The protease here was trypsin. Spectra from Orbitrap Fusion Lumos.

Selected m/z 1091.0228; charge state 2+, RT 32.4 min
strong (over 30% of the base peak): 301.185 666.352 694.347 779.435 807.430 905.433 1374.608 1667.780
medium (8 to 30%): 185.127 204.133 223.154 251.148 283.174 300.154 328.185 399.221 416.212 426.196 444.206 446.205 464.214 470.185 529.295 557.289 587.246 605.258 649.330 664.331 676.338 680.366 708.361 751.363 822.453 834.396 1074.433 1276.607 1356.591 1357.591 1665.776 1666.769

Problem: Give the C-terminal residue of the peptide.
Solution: K, that is, lysine.

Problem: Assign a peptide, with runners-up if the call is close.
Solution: SGIGEIHIPENEPGSSIM[Dioxidation]PGK
Posterior probability: 90%

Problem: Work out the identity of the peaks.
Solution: 204.133: y2; 223.154: internal IH-CO; 251.148: internal IH; 283.174: y3-H2O; 300.154: internal IGE; 301.185: y3; 416.212: a5; 426.196: b5-H2O; 444.206: b5; 446.205: y4-H2O; 464.214: y4; 470.185: internal PENE; 529.295: a6; 557.289: b6; 605.258: internal PGSSIM[Dioxidation]; 664.331: y6; 666.352: a7; 676.338: b7-H2O; 694.347: b7; 751.363: y7; 779.435: a8; 807.430: b8; 905.433: y9; 1276.607: b12; 1356.591: y13-H2O; 1357.591: y13-NH3; 1374.608: y13

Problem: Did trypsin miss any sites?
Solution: There are none.

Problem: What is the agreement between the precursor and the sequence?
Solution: Computed m/z 1091.0283, giving -5.0 ppm error.

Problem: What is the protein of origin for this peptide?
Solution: Fumarate hydratase class II (fumC, A5FAJ1), residues 305 to 325.

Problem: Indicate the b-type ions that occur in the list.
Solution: b5, b6, b7, b8 and b12.